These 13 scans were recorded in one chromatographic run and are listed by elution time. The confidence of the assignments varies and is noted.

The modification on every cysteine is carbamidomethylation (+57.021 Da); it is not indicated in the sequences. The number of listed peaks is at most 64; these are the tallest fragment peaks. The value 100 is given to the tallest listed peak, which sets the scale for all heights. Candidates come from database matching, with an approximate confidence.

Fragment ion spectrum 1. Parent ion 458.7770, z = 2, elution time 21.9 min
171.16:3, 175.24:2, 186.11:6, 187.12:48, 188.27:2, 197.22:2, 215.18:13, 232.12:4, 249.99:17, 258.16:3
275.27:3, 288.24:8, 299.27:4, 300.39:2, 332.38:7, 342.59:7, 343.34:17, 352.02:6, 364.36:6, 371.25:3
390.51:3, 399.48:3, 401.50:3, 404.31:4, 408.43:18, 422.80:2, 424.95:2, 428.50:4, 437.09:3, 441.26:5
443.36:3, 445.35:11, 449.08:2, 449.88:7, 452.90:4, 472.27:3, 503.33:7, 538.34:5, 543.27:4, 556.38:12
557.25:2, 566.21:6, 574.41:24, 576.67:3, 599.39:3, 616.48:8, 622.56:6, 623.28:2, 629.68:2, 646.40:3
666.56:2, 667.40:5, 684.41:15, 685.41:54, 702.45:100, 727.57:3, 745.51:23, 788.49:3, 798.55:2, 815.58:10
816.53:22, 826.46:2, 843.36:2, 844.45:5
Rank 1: TLQELGKK - high
Error: +0.6 ppm | Bond coverage: 6 of 7
Assigned peaks: 275.27 -> y2 +KK; 332.38 -> y3 +G; 445.35 -> y4 +L; 574.41 -> y5 +E; 702.45 -> y6 +Q; 815.58 -> y7 +L; 408.43 -> y7^2; 215.18 -> b2 +TL; 343.34 -> b3 +Q; 472.27 -> b4 +E; 556.38 -> y5-H2O; 684.41 -> y6-H2O; 685.41 -> y6-NH3; 798.55 -> y7-NH3; 197.22 -> b2-H2O; 187.12 -> a2; 557.25 -> y5-H2O 13C

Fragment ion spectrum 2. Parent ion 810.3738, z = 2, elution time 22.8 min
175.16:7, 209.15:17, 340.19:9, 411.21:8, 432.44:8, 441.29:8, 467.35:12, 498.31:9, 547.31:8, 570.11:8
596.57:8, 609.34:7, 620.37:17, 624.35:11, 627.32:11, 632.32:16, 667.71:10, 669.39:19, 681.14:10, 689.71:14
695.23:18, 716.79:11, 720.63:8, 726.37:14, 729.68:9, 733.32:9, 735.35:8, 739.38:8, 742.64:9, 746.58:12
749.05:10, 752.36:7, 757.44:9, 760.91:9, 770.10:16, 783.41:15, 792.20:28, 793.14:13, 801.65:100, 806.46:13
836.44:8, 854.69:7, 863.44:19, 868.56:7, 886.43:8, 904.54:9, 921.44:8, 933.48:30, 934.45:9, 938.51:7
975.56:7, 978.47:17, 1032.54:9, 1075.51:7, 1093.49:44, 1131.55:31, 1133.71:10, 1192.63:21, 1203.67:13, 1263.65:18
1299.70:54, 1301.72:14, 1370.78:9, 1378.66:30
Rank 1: unassigned

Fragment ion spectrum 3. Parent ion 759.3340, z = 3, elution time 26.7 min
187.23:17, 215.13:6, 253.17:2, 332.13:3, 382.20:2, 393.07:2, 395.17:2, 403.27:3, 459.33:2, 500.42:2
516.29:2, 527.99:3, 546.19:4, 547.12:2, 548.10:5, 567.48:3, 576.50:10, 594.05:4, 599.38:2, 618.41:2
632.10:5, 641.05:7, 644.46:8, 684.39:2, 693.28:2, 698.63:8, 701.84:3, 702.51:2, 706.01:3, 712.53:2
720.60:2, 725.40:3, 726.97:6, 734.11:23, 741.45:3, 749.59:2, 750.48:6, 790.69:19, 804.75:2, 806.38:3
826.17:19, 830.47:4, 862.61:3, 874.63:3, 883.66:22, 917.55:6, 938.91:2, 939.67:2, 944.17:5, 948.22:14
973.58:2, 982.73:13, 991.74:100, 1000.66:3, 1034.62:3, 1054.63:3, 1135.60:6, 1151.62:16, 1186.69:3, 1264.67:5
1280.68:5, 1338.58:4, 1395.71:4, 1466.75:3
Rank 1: none found

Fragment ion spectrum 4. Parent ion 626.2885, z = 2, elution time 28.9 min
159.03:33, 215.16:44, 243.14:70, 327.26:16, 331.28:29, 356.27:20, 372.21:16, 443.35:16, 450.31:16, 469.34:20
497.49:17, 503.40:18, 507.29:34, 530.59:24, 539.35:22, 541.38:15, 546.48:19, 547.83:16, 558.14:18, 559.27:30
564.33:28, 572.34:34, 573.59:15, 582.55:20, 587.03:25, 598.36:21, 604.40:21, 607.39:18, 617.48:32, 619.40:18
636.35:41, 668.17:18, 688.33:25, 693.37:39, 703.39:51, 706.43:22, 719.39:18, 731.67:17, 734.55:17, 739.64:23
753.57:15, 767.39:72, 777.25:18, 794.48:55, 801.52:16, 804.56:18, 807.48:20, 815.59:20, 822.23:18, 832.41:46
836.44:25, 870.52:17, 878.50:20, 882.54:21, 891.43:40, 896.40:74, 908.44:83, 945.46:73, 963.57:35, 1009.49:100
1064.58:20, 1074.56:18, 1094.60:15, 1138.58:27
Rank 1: IELEMEANM[+15.9949]R - high
Error: -0.8 ppm | Bond coverage: 6 of 9
Assigned peaks: 507.29 -> y4; 636.35 -> y5 +E; 767.39 -> y6 +M; 896.40 -> y7 +E; 1009.49 -> y8 +L; 1138.58 -> y9 +E; 243.14 -> b2 +IE; 356.27 -> b3 +L; 598.36 -> b5-H2O; 215.16 -> a2; 617.48 -> precursor-H2O^2

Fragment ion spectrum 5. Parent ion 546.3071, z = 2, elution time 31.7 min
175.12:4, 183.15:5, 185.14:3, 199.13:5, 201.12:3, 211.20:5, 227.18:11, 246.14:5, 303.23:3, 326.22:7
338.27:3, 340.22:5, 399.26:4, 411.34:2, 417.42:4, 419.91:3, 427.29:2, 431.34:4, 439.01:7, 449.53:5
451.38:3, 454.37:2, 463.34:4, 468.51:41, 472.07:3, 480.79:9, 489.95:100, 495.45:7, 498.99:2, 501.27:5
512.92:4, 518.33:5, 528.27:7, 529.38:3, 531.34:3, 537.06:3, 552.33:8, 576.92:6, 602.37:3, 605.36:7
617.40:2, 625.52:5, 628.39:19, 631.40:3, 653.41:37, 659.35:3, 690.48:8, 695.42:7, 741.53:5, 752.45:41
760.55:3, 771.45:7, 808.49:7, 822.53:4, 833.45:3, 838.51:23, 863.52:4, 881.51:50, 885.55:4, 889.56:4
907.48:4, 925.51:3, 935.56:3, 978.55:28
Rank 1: no peptide assigned

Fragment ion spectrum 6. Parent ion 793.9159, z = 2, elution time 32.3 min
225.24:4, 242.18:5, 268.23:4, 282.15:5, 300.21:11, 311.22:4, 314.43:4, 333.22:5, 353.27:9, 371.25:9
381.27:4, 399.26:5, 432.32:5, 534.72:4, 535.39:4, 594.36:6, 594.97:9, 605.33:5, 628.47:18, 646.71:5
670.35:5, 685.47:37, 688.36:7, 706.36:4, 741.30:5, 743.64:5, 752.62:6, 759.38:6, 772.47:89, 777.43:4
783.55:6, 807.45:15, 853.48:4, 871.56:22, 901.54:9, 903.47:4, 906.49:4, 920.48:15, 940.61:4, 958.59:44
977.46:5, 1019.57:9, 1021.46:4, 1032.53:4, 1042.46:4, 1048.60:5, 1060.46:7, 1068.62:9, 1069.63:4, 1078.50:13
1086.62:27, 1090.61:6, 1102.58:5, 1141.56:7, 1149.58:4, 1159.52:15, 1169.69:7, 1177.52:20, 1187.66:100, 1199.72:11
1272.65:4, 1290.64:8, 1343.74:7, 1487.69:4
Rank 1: not identified

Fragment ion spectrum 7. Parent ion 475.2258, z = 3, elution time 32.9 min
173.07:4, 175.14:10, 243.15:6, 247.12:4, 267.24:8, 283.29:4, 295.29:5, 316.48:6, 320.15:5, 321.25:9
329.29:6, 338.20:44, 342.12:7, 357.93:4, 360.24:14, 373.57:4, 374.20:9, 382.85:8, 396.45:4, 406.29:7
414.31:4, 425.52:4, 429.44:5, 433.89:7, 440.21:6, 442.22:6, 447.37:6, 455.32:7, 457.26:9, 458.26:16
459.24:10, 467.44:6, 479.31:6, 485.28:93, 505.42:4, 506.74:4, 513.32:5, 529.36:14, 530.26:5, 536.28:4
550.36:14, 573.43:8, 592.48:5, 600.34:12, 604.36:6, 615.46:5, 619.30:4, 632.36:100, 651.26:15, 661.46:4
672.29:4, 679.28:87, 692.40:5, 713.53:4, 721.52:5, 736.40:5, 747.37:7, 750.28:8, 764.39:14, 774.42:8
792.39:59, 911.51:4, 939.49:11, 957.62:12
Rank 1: AEHPDELFFYR - high
Error: -0.9 ppm | Bond coverage: 5 of 10
Assigned peaks: 175.14 -> y1 +R; 485.28 -> y3 +FY; 632.36 -> y4 +F; 550.36 -> b5; 679.28 -> b6 +E; 792.39 -> b7 +L; 939.49 -> b8 +F; 774.42 -> b7-H2O; 651.26 -> a6; 764.39 -> a7; 321.25 -> y2-NH3 or b3-NH3; 338.20 -> y2 or b3

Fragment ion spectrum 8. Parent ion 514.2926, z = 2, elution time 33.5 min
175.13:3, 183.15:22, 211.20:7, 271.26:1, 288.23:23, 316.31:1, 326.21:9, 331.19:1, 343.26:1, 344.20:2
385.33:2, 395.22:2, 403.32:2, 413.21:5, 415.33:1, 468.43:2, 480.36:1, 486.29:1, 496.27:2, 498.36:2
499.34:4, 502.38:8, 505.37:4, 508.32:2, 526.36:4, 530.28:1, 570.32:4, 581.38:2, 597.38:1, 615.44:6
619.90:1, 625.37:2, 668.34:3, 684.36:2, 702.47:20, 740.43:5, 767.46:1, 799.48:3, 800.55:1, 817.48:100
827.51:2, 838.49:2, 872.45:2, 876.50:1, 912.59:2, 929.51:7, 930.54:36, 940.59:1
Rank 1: DIPTVVVER - high
Error: -0.3 ppm | Bond coverage: 5 of 8
Assigned peaks: 175.13 -> y1 +R; 403.32 -> y3 +VE; 502.38 -> y4 +V; 702.47 -> y6 +TV; 799.48 -> y7 +P; 326.21 -> b3 +DIP; 526.36 -> b5 +TV; 625.37 -> b6 +V; 211.20 -> b2-H2O; 505.37 -> precursor-H2O^2; 800.55 -> y7 13C

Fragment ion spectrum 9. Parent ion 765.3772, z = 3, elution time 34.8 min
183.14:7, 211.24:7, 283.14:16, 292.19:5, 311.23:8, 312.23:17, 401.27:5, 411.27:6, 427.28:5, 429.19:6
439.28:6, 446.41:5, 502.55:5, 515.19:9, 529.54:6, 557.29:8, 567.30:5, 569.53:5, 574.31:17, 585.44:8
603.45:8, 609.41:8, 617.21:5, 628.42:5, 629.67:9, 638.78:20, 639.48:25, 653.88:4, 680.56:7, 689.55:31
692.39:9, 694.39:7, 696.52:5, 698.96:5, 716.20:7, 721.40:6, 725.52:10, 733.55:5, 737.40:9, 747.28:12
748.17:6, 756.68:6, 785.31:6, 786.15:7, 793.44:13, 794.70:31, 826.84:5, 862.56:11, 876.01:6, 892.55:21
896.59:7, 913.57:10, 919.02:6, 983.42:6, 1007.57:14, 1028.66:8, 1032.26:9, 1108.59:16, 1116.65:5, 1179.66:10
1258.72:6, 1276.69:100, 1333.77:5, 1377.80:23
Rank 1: unassigned

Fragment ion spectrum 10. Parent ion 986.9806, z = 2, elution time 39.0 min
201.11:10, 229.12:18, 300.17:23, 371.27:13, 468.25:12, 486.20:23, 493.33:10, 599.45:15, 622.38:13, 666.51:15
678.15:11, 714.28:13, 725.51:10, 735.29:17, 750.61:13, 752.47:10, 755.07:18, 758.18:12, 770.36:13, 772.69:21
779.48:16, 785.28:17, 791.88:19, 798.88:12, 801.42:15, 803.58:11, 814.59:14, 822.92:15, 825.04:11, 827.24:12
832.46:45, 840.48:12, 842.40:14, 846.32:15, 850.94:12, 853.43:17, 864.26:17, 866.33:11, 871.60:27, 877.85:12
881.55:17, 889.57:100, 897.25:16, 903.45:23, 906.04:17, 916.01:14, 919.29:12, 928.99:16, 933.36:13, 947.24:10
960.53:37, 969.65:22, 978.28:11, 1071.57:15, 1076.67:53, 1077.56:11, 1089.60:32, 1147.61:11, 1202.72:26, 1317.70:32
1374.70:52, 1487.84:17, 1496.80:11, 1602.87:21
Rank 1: no confident match

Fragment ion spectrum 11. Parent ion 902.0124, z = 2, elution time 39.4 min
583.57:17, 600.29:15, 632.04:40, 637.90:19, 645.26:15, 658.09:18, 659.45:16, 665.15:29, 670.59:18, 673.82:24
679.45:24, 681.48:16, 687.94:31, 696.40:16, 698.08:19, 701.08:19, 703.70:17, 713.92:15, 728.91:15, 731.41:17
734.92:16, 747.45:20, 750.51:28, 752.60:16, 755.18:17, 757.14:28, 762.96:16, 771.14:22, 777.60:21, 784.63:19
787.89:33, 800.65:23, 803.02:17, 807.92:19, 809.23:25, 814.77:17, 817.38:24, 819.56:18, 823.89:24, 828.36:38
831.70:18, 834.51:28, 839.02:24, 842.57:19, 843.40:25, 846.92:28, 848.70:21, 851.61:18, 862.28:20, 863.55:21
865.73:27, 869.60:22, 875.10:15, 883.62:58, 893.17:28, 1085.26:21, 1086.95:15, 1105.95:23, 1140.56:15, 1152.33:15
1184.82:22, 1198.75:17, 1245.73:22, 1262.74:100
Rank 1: unidentified

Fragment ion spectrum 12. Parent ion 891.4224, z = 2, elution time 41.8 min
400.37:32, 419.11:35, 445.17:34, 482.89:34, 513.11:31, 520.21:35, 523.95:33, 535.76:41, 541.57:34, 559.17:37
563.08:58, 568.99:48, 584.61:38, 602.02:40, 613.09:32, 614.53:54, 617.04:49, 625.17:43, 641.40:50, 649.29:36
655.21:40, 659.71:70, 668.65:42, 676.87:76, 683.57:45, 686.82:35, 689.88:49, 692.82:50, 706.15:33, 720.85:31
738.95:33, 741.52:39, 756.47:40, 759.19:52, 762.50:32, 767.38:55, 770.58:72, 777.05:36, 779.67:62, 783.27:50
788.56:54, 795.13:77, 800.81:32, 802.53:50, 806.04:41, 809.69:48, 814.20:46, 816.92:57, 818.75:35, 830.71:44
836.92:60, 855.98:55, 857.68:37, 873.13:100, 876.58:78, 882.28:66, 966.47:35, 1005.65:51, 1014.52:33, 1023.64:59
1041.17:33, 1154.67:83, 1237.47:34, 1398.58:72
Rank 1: VNGLDEMFDGLESLSR - low
Assigned peaks: 876.58 -> y8; 1023.64 -> y9 +F; 1154.67 -> y10 +M; 1398.58 -> y12 +DE; 756.47 -> y13^2 +L; 882.28 -> precursor-H2O^2

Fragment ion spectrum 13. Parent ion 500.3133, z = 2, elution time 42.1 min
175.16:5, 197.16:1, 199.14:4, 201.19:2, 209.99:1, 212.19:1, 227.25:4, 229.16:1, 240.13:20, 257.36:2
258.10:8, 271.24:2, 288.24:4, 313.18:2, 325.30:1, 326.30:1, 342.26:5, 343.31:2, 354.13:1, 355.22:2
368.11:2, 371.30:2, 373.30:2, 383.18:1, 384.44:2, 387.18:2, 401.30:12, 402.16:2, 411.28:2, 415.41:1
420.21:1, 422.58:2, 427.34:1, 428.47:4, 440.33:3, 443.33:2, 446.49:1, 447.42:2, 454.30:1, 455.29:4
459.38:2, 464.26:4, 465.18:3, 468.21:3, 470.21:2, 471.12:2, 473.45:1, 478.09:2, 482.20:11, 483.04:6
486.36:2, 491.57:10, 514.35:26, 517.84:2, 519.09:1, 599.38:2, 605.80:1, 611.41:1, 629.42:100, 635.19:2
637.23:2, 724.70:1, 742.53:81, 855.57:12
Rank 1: EKLVEILR - moderate; alternatively KEEVLILR - very low
More than one peptide fits the precursor and some of the fragments.
Assigned peaks (best match): 175.16 -> y1 +R; 288.24 -> y2 +L; 401.30 -> y3 +I; 629.42 -> y5 +VE; 742.53 -> y6 +L; 258.10 -> b2 +EK; 371.30 -> b3 +L; 470.21 -> b4 +V; 599.38 -> b5 +E; 240.13 -> b2-H2O; 491.57 -> precursor-H2O^2; 402.16 -> y3 13C

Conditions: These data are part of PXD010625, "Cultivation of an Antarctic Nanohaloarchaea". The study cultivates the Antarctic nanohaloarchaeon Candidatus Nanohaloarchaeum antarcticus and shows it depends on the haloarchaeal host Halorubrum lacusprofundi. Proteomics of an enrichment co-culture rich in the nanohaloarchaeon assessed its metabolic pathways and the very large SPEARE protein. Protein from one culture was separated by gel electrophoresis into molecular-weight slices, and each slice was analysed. Recorded for this sample: run type: fraction series; organism: Candidatus Nanohaloarchaeum antarcticus with Halorubrum lacusprofundi (enrichment co-culture); material: cells (whole cell protein extract); extract: SDS-PAGE gel slice, in-gel trypsin digest; fraction: gel slice 95-175 kDa. The peptides result from digestion with trypsin. Instrument of acquisition: Orbitrap Fusion Lumos. Fragment tolerance: 0.5 m/z.